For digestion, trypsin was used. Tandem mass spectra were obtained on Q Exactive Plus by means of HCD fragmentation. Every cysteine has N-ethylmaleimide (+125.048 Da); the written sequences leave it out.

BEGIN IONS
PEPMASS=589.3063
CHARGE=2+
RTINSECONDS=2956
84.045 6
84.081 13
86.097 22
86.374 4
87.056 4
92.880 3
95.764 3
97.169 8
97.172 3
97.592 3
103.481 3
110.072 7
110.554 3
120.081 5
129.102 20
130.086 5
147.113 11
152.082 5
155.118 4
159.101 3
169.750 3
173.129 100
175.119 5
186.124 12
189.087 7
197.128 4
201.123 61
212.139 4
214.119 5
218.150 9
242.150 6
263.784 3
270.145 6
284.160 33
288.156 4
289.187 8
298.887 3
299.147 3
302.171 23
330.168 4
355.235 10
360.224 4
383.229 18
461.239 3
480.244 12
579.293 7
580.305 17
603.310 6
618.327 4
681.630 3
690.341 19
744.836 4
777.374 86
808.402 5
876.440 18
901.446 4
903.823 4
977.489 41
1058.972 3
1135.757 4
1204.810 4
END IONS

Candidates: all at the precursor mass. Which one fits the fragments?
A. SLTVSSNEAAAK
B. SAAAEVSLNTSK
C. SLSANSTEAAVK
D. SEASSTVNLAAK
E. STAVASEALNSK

Candidate A. For the b and y ions, the match counts are 11 for A, 1 for B, 4 for C, 3 for D and 2 for E.

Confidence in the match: near certain
Assigned peaks:
- y1, 147.113
- y2, 218.150
- y3, 289.187
- y4, 360.224
- y6, 603.310
- y7, 690.341
- y8, 777.374
- y9, 876.440
- y10, 977.489
- b2, 201.123
- b3, 302.171
- y1-H2O, 129.102
- y1-NH3, 130.086
- y10-H2O^2, 480.244
- b3-H2O, 284.160
- b4-H2O, 383.229
- a2, 173.129
- prec-H2O^2, 580.305
- int(AAA), 214.119
- int(TVS-H2O), 270.145
- int(TVS), 288.156
- imm(E-H2O), 84.045
- imm(K-NH3), 84.081
- imm(L/I), 86.097
- imm(N), 87.056